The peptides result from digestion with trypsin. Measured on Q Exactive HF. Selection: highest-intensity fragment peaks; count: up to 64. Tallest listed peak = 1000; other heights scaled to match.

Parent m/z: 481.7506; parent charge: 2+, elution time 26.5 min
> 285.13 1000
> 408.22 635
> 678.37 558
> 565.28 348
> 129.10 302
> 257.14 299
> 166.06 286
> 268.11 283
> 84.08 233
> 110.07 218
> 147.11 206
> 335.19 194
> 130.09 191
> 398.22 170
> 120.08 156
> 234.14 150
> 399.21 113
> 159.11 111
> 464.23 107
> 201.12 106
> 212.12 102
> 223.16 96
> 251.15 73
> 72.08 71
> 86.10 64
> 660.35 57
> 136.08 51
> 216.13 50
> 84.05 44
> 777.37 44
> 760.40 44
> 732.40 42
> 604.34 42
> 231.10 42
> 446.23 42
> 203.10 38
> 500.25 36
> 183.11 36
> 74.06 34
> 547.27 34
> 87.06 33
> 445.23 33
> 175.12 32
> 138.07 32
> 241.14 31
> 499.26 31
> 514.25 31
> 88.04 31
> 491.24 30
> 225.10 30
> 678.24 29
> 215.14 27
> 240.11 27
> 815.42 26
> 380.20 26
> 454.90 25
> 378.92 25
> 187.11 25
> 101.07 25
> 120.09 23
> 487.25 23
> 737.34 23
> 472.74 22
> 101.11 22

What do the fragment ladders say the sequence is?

Precursor m/z 481.7506, charge 2+, neutral mass 961.487 Da.

For the y series, read from the C-terminus and start from water plus a proton (19.018):
y1 147.11: +128.09 = K
y2 234.14: +87.03 = S
y3 335.19: +101.05 = T
y4 464.23: +129.04 = E
y5 565.28: +101.05 = T
y6 678.37: +113.09 = L/I
y7 815.42: +137.05 = H
From the end of the y ladder to the whole peptide (MH+): 147.07 = F

We read the b series from the N-terminus, starting from a proton (1.007):
b2 285.13: +284.12 = perhaps F + H (order unknown)
b3 398.22: +113.09 = L/I
b4 499.26: +101.04 = T

The assignment is FHITETSK, and calculation gives its mass as 961.487 Da. The steps do not tell L from I, so the letters chosen there are not shown by the ladders.

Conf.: 99%
Assignments: 147.11 y1, 234.14 y2, 335.19 y3, 464.23 y4, 565.28 y5, 678.37 y6, 815.42 y7, 408.22 y7²⁺, 285.13 b2, 398.22 b3, 499.26 b4, 129.10 y1-H2O, 130.09 y1-NH3, 216.13 y2-H2O, 446.23 y4-H2O, 547.27 y5-H2O, 660.35 y6-H2O, 399.21 y7-H2O²⁺, 257.14 a2, 203.10 internal-TE-CO, 215.14 internal-IT, 223.16 internal-HI-CO, 231.10 internal-TE, 251.15 internal-HI, 445.23 internal-ITET, 74.06 T immonium, 84.05 E-H2O immonium, 84.08 K-NH3 immonium, 86.10 L/I immonium, 101.11 K immonium, 110.07 H immonium, 120.08 F immonium